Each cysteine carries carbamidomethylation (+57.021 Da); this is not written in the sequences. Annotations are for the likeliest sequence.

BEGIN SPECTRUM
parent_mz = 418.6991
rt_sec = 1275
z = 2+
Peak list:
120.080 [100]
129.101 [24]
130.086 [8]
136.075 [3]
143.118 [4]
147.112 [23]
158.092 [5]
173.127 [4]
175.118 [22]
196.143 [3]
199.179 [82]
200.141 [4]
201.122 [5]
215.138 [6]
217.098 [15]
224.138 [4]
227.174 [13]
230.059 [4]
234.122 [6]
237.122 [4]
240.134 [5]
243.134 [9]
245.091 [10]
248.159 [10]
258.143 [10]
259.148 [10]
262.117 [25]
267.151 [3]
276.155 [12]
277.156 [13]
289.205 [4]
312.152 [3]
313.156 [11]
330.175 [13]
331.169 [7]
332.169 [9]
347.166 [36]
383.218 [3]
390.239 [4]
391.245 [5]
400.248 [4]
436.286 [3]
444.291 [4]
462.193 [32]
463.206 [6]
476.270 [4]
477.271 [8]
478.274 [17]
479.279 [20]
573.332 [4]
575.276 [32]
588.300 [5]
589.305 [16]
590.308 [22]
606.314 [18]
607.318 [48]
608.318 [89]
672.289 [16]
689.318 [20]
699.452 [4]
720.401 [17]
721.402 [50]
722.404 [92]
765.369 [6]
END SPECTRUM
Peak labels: 175.118 [y1 +R], 347.166 [y3 +GD], 462.193 [y4 +D], 575.276 [y5 +I], 689.318 [y6 +N], 262.117 [b2 +FN], 158.092 [y1-NH3], 672.289 [y6-NH3], 245.091 [b2-NH3], 234.122 [a2], 120.080 [immonium F]
Candidates, best first:
  FNIDGDR 98%
Mods: none
Chemical formula: C35H53N11O13
Error: +1.5 ppm
Bonds covered: 5 of 6
Organism: Caenorhabditis elegans
Order not fixed by the main ion series: G5-D6

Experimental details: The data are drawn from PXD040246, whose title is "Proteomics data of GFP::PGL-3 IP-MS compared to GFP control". The sample is from Caenorhabditis elegans. Embryo extracts incubated with GFP-Trap beads, washed, boiled in SDS buffer, SDS-PAGE and in-gel digestion; nanoLC (C18, 73-min gradient) on Orbitrap Exploris 480 with FAIMS Pro (CV -45/-65), DDA, label-free quantification. Sample conditions: material: embryos; treatment: heat stress (26 °C); extract: GFP-Trap immunoprecipitation. Peptides were generated by digestion with trypsin. Instrument used: Orbitrap Exploris 480. Fragmentation used: HCD.